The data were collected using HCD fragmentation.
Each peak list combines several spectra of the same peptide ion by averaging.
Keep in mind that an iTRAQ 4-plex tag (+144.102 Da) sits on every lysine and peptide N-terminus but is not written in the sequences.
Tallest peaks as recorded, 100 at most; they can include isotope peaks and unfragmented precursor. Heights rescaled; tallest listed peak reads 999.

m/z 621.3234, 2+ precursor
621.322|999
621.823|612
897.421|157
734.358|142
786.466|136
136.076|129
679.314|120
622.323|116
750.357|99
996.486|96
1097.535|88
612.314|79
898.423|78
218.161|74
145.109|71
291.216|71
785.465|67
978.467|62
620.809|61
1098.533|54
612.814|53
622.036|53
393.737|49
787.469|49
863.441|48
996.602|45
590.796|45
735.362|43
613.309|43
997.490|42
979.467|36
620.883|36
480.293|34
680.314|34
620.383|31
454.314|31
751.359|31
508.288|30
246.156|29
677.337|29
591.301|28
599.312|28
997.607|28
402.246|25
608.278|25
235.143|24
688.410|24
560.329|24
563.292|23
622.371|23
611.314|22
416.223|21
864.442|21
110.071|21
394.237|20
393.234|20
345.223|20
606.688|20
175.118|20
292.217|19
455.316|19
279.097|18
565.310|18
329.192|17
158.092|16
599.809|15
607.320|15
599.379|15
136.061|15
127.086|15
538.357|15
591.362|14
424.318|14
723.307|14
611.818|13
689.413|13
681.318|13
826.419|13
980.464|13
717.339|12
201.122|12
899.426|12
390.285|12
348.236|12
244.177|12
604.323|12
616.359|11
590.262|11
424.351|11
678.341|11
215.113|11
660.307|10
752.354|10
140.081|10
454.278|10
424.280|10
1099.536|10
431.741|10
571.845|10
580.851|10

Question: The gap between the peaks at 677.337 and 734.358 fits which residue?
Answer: With a residue mass of 57.021, glycine (G) matches the gap of 57.021.

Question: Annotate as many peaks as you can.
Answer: 621.322 [precursor++] | 621.823 [precursor++ isotope] | 897.421 [y8] | 734.358 [y7] | 136.076 [imm(Y)] | 622.323 [precursor++ 2nd isotope] | 996.486 [y9] | 612.314 [precursor-H2O++] | 898.423 [y8 isotope] | 218.161 [a1] | 145.109 [whole tag] | 978.467 [y9-H2O] | 612.814 [precursor-H2O++ isotope] | 735.362 [y7 isotope] | 613.309 [precursor-H2O++ 2nd isotope] | 997.490 [y9 isotope] | 979.467 [y9-H2O isotope] | 480.293 [a3] | 508.288 [b3] | 246.156 [b1] | 677.337 [y6] | 563.292 [y5] | 416.223 [y4] | 345.223 [b2] | 175.118 [y1] | 565.310 [b4] | 329.192 [y3] | 158.092 [y1-NH3] | 826.419 [b6] | 980.464 [y9-H2O 2nd isotope] | 899.426 [y8 2nd isotope] | 678.341 [y6 isotope] | 660.307 [y6-NH3]

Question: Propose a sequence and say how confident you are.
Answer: TVYGNFSGPR (0.99)

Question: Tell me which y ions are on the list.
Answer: y1, y3, y4, y5, y6, y7, y8 and y9.